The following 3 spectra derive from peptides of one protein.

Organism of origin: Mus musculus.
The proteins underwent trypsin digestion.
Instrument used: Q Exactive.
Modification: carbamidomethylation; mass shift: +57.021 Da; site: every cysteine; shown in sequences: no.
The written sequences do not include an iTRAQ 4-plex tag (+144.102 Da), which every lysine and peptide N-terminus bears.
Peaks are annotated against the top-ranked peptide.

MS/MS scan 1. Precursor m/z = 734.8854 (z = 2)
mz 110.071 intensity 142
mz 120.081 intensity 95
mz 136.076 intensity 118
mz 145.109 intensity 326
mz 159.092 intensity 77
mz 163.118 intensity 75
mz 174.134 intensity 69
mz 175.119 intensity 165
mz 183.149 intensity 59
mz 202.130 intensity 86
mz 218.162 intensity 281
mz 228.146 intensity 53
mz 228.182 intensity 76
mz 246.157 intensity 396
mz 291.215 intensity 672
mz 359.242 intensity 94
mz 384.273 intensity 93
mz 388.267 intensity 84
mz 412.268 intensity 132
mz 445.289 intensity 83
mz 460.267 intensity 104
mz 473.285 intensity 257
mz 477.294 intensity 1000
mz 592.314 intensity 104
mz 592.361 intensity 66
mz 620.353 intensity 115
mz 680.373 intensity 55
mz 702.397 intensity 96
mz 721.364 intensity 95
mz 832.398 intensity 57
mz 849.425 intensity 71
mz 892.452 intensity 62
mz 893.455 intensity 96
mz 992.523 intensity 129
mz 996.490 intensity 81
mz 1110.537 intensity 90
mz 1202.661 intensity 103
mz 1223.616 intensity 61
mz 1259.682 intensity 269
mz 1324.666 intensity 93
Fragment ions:
y2+ 477.294
y1+ 291.215
b1+ 246.157
whole tag 145.109
a1+ 218.162
b3+ 473.285
b4+ 620.353
y2-NH3+ 460.267
y4+ 721.364
imm(F) 120.081
b2+ 359.242
y7+ 1110.537
a3+ 445.289
y6+ 996.490
imm(W) 159.092
y5+ 849.425
a4+ 592.361
y8+ 1223.616
y5-NH3+ 832.398
Likeliest peptide: TINFQEDWK 0.99

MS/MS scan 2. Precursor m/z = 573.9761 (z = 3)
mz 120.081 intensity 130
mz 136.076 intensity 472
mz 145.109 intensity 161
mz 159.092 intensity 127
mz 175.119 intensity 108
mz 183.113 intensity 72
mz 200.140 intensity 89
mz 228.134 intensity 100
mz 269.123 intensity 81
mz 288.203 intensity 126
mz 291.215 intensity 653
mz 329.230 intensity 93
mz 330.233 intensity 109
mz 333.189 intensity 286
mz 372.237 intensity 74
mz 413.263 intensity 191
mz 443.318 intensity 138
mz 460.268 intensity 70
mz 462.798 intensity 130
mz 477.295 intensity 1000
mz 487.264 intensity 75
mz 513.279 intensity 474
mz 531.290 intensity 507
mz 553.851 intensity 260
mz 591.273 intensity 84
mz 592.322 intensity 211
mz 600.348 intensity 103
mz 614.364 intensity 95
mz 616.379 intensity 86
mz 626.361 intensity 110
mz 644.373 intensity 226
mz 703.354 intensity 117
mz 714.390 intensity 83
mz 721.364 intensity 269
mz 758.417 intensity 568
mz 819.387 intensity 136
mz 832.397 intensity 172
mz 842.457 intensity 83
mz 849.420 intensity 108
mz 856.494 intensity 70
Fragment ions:
y2+ 477.295
y1+ 291.215
b6+ 758.417
b4+ 531.290
b4-H2O+ 513.279
b2+ 333.189
y4+ 721.364
b5+ 644.373
y3+ 592.322
y5-NH3+ 832.397
whole tag 145.109
imm(W) 159.092
y4-H2O+ 703.354
b5-H2O+ 626.361
y5+ 849.420
internal IN 228.134
internal IN-CO 200.140
a5+ 616.379
y2-NH3+ 460.268
Likeliest peptide: STPTINLQEDWK 0.99

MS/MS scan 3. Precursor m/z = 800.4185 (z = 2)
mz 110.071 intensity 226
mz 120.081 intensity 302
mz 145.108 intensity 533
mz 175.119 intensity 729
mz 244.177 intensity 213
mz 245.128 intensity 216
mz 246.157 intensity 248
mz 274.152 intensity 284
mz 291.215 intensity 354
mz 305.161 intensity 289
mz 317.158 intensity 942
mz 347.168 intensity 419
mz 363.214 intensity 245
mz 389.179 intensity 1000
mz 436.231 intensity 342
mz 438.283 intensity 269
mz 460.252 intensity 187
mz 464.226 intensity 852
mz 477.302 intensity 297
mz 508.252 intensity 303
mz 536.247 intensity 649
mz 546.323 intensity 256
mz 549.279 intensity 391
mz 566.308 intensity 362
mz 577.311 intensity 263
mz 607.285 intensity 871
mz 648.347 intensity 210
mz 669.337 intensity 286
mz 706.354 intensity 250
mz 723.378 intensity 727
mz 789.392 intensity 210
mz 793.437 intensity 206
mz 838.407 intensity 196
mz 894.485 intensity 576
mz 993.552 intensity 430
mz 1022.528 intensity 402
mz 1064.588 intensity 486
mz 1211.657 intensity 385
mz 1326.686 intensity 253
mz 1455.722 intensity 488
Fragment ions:
b2+ 389.179
b4+ 607.285
y1+ 175.119
b3+ 536.247
y7+ 894.485
whole tag 145.108
y9+ 1064.588
y8+ 993.552
y4-NH3+ 549.279
y10+ 1211.657
y4+ 566.308
a3+ 508.252
imm(F) 120.081
y2-NH3+ 305.161
b1+ 274.152
y11+ 1326.686
b5+ 706.354
a1+ 246.157
internal PF 245.128
b6-H2O+ 789.392
y6+ 793.437
Likeliest peptide: EDFAVTVQPFFR 0.99

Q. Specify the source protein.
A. Phospholipase B1, membrane-associated (Plb1, Q3TTY0).

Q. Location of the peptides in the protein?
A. TINFQEDWK (500-508), STPTINLQEDWK (1195-1206), EDFAVTVQPFFR (1320-1331).

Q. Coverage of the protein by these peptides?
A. They cover 33 of 1478 residues (2%).